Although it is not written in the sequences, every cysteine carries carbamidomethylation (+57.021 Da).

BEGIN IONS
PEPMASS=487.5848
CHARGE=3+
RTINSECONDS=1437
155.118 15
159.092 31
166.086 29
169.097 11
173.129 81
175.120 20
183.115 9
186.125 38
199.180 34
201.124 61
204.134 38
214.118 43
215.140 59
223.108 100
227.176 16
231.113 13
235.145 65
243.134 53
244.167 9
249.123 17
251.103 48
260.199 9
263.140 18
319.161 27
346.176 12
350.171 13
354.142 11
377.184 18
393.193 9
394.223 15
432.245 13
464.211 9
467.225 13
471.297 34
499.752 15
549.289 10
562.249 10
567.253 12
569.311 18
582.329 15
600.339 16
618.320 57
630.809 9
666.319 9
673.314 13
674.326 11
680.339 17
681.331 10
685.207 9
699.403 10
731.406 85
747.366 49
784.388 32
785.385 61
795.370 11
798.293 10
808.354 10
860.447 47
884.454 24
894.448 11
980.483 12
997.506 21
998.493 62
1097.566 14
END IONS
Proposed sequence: LSYVNVSEHLN[Deamidated]GK
Assignment confidence: very strong, 99%
Lower-ranked matches: n/a
Calculated mass: 1459.7307 Da; Matched intensity: 36%; Backbone bonds with an ion: 10 of 12; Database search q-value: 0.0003; Observed mass: 1459.733 Da
Assignments: 173.129 -> a2, 998.493 -> y9, 785.385 -> y7, 201.124 -> b2, 204.134 -> y2, 186.125 -> y2-H2O, 319.161 -> y3, 884.454 -> y8, 377.184 -> int YVN, 569.311 -> y5, 680.339 -> y6-H2O, 499.752 -> y9++, 1097.566 -> y10, 467.225 -> int SEHL, 432.245 -> y4, 350.171 -> int SYV, 980.483 -> y9-H2O, 346.176 -> b3-H2O, 354.142 -> int SEH, 674.326 -> y12++, 681.331 -> y6-NH3, 549.289 -> y10++, 393.193 -> y7++, 630.809 -> y11++, 183.115 -> b2-H2O

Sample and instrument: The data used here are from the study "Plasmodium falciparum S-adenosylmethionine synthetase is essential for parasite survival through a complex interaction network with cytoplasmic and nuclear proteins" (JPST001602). The sample: organism: Plasmodium falciparum; strain: NF54; extract: streptavidin pull-down of biotinylated proteins; method: nanoLC-MS/MS Orbitrap Exploris 480 DDA positive mode. Proteins were subjected to digestion with trypsin. The data were collected using HCD fragmentation.